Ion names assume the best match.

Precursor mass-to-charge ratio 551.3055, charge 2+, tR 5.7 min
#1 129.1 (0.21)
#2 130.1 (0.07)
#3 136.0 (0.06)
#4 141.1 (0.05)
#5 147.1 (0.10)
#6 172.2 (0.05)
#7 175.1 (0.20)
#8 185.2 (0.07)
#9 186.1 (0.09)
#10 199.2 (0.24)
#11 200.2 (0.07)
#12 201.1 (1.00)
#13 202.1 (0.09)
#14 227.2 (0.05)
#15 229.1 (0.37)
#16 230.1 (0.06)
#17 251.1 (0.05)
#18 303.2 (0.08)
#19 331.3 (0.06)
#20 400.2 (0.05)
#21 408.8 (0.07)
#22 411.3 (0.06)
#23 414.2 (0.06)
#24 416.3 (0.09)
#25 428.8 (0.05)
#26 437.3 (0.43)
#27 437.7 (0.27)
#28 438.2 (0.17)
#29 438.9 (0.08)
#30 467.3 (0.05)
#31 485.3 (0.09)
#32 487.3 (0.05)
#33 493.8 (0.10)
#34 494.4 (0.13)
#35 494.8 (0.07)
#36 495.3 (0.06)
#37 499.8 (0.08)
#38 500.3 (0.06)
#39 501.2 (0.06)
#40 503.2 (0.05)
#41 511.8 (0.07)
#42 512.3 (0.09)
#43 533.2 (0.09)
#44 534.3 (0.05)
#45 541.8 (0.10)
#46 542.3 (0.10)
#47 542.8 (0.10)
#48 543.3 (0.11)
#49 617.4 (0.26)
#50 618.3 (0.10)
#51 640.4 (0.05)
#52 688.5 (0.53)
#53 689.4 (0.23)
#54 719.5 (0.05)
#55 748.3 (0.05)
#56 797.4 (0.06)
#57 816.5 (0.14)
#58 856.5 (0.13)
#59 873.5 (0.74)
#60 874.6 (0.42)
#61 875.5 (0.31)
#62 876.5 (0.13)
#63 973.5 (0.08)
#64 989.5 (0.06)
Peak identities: {"175.1": "y1", "201.1": "a2", "229.1": "b2", "303.2": "y2", "408.8": "y7^2+", "414.2": "b4", "416.3": "y3", "437.3": "y8^2+", "467.3": "b5-H2O", "485.3": "b5", "493.8": "y9^2+", "512.3": "y4-H2O", "542.3": "precursor-H2O^2+", "617.4": "y5", "618.3": "y5 13C", "688.5": "y6", "689.4": "y6 13C", "816.5": "y7", "856.5": "y8-NH3", "873.5": "y8", "874.6": "y8 13C"}
Leading candidate: DIGQASNIKR, probability 0.99
Mods: none
Chemical formula: C45H80N16O16
Monoisotopic mass: 1100.5938 Da
Intensity explained: 58%
Backbone bonds with an ion: 8 of 9
Protein: Transcription initiation factor IIB (tfb, A9A391)

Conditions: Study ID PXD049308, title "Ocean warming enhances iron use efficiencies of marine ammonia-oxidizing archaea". Sample organism: Nitrosopumilus maritimus SCM1. Recorded for this sample: strain: SCM1; material: whole cells; medium: trace metal clean medium with 1 mM ammonia. Digestion enzyme: trypsin. Instrument: Orbitrap Fusion. Fragments were measured at unit resolution, so match them within 0.5 m/z.